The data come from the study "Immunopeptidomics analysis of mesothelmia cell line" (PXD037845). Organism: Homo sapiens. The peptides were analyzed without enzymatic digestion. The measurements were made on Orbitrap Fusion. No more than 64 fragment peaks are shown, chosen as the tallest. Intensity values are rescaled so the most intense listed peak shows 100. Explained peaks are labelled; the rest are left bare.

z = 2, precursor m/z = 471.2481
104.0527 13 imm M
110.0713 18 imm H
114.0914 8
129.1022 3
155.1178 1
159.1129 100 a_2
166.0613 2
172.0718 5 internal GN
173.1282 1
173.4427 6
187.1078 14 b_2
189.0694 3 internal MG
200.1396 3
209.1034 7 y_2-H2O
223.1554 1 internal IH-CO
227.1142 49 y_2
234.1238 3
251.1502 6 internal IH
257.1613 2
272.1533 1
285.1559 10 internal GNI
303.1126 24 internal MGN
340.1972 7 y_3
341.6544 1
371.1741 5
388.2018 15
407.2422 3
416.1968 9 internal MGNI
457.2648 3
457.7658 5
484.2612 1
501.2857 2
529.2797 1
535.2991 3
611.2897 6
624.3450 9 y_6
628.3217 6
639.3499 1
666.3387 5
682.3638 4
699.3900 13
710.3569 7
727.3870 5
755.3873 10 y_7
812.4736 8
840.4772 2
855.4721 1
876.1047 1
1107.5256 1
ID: SVMGNIIHA
Match confidence: very likely
Lower-ranked matches: none found
Monoisotopic mass: 940.4800 Da; Precursor error: +1.7 ppm; Share of listed intensity explained: 69%; Bond coverage: 4 of 8; Protein: Histone-lysine N-methyltransferase SETD1A (SETD1A, O15047); Order taken from the database: S1-V2, G4-I6, H8-A9